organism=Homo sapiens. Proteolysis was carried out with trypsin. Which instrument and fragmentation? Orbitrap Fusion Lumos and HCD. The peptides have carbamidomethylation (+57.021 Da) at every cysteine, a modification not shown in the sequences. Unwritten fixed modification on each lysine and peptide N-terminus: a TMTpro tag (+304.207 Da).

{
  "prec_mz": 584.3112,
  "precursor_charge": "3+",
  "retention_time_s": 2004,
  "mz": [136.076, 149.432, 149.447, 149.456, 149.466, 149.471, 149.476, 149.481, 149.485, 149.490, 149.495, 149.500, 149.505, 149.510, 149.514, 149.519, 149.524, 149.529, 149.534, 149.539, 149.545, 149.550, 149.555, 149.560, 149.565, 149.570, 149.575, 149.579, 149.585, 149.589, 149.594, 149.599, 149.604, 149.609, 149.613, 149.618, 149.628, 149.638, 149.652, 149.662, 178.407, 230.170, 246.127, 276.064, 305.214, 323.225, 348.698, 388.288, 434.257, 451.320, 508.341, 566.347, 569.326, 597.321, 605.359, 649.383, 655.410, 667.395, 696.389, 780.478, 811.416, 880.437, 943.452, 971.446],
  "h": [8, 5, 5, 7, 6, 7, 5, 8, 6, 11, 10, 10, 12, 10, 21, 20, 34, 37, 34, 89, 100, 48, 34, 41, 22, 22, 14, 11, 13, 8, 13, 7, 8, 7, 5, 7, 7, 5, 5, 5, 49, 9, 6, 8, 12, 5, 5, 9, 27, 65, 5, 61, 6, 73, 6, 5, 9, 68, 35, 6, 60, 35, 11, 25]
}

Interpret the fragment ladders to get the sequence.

A precursor at m/z 584.3112 with charge 3+ means a neutral mass of 1749.912 Da.

y series (read from the C-terminus; start 19.018, water plus a proton):
y1 451.320: +432.302 = K(+304.21)
y2 566.347: +115.027 = D
y3 667.395: +101.048 = T
y4 780.478: +113.083 = L/I
From the last y ion up to MH+: 970.44 = an open gap

Reading from the N-terminal end, the b series starts at a proton (1.007):
b1 434.257: +433.250 = E with the terminal +304.21
b2 597.321: +163.064 = Y
b3 696.389: +99.068 = V
b4 811.416: +115.027 = D
b5 971.446: +160.030 = C(+57.02)

The peptide that matches is EYVDCLTDK, with a calculated mass of 1749.910 Da. The ladders do not distinguish L from I.

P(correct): 0.99
Peak labels: 136.08 immonium Y | 305.21 cleaved tag | 434.26 b1+ | 451.32 y1+ | 566.35 y2+ | 569.33 a2+ | 597.32 b2+ | 649.38 y3-H2O+ | 667.40 y3+ | 696.39 b3+ | 780.48 y4+ | 811.42 b4+ | 943.45 a5+ | 971.45 b5+